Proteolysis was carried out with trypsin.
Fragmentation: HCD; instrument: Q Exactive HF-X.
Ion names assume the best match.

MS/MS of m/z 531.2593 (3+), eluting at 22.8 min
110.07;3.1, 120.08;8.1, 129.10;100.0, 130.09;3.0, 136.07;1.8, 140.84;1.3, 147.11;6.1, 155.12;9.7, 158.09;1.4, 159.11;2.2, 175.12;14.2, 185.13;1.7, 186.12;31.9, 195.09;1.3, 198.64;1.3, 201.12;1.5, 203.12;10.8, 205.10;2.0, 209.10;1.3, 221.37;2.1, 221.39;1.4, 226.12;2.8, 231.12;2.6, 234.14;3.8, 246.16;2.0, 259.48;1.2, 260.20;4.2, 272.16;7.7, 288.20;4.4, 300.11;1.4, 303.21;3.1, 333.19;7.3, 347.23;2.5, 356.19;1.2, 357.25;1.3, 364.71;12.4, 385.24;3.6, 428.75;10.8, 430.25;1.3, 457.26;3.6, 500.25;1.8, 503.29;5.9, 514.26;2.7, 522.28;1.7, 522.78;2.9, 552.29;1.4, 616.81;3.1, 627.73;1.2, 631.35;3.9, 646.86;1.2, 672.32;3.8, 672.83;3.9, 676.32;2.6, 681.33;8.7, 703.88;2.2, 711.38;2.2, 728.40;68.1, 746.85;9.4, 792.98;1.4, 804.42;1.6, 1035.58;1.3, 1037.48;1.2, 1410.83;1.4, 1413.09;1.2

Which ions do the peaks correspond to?
y1 175.12; y2 303.21; y5 676.32; y6 804.42; y9++ 552.29; y10++ 616.81; y11++ 681.33; y12++ 746.85; b2 231.12; y1-NH3 158.09; y11-H2O++ 672.32; a2 203.12; y11-H2O++ iso1 672.83

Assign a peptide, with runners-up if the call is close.
VMEEEGLKDEEKR
Reliability: 0.99

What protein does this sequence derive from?
Serine/threonine-protein kinase 38 (STK38, Q15208), residues 51 to 63.